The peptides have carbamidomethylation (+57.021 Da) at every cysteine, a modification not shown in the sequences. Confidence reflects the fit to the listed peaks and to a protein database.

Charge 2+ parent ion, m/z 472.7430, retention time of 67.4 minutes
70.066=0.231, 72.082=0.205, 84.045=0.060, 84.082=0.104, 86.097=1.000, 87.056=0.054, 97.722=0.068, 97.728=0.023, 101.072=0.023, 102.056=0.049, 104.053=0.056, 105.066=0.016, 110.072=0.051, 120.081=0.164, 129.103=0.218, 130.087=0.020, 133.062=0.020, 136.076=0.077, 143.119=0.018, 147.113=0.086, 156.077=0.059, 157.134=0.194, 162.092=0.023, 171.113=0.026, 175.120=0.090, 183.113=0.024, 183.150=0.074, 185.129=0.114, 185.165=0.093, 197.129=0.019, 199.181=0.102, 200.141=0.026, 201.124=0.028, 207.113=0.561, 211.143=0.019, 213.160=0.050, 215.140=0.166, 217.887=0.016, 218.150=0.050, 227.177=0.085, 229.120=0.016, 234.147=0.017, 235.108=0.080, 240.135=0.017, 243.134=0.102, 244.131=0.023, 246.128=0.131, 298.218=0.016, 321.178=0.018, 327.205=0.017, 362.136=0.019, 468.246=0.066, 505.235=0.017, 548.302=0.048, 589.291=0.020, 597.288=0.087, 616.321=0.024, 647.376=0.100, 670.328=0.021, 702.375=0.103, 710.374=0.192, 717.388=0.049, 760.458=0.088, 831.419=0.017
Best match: SFLESYAK
Estimated probability: 0.95
Chemical formula: C44H65N9O14; Calculated mass: 943.4651 Da; Precursor mass error: +6.7 ppm; Cleavages seen: 5 of 7; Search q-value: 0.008; Protein match: JmjC domain-containing protein (NEMVEDRAFT_v1g244906, A7SFI3); Protein positions: 119-126; Species: Nematostella vectensis; Neutral mass: 943.471 Da; Residues whose order the peaks leave open: S1-F2, S5-Y6
Labelled peaks: 147.11 -> y1, 218.15 -> y2, 468.25 -> y4, 597.29 -> y5, 710.37 -> y6, 235.11 -> b2, 129.10 -> y1-18, 130.09 -> y1-17, 200.14 -> y2-18, 201.12 -> y2-17, 207.11 -> a2, 215.14 -> LE-28 internal, 243.13 -> LE internal, 84.05 -> Imm-E-18, 84.08 -> Imm-K-17, 86.10 -> Imm-L/I, 102.06 -> Imm-E, 120.08 -> Imm-F, 136.08 -> Imm-Y

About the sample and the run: This sample is of Nematostella vectensis origin. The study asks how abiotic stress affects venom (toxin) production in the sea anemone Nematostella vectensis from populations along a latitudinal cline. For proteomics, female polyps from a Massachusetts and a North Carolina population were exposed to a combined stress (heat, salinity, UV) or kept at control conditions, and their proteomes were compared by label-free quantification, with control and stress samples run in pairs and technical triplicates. Recorded for this sample: material: whole polyps (3 females pooled); strain: North Carolina population; treatment: control (20 °C, normal conditions). The digestion used trypsin. Mass spectrometer: Q Exactive. Fragmentation method: HCD.